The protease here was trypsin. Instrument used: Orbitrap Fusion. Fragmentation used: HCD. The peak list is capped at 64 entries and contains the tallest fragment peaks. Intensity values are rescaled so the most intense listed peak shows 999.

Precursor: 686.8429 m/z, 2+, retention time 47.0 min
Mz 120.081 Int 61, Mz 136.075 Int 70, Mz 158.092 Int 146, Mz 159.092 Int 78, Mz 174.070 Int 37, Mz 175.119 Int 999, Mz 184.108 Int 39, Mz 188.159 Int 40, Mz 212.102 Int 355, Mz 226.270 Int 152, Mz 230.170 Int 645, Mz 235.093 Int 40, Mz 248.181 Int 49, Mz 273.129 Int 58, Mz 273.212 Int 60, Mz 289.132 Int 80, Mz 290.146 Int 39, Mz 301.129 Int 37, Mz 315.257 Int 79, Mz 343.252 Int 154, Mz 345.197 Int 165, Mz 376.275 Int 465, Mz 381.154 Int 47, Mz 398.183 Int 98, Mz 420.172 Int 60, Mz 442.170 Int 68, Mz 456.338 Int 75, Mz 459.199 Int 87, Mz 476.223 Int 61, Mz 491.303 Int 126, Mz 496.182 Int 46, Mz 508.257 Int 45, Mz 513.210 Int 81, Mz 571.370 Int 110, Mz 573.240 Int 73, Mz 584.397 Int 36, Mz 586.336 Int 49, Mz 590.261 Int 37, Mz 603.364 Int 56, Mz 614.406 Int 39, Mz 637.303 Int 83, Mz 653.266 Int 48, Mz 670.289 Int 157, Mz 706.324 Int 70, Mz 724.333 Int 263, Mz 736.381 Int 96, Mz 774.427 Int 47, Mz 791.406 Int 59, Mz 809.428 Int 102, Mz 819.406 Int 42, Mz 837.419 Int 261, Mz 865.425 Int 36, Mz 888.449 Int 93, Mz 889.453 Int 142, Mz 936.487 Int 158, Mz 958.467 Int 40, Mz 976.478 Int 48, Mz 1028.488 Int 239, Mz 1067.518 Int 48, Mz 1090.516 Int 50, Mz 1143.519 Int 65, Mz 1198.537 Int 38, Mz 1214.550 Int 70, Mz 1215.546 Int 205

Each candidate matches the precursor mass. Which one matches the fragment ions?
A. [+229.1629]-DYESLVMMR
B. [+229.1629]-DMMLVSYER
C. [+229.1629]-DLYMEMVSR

Pick A, [+229.1629]-DYESLVMMR. Matched fragment ions of the b and y series: 11 for A, 3 for B and 3 for C.

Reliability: confident
Interpreted peaks: 136.075 [imm Y], 158.092 [y1-NH3], 175.119 [y1], 230.170 [tag ion], 289.132 [y2-NH3], 345.197 [b1], 420.172 [y3-NH3], 508.257 [b2], 637.303 [b3], 706.324 [b4-H2O], 724.333 [b4], 736.381 [y6], 809.428 [a5], 819.406 [b5-H2O], 837.419 [b5], 865.425 [y7], 936.487 [b6], 1028.488 [y8], 1067.518 [b7]